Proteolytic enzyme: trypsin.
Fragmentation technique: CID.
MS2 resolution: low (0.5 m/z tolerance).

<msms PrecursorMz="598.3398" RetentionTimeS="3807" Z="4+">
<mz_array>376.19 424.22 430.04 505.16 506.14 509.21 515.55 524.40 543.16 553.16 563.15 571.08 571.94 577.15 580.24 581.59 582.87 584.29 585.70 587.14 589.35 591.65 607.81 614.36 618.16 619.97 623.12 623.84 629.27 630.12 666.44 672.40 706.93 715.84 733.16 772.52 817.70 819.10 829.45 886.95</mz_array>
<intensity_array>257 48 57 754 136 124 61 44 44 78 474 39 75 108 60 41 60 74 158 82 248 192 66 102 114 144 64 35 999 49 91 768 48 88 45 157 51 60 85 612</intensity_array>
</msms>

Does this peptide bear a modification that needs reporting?
Yes. Present: a TMT 6/10/11-plex tag on the N-terminus, a TMT 6/10/11-plex tag on K2 and a TMT 6/10/11-plex tag on K16.

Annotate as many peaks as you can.
376.19: y1
424.22: y5++
505.16: y2
506.14: y2 13C
587.14: b7++
618.16: y3
672.40: b9++
715.84: b10++
772.52: b11++
829.45: b12++ or y5-H2O
886.95: b13++

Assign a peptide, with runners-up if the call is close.
[+229.1629]-GK[+229.1629]LEDGDGISLNDIEK[+229.1629]
Match probability: 99%

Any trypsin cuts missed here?
Total missed: 1 (after K2).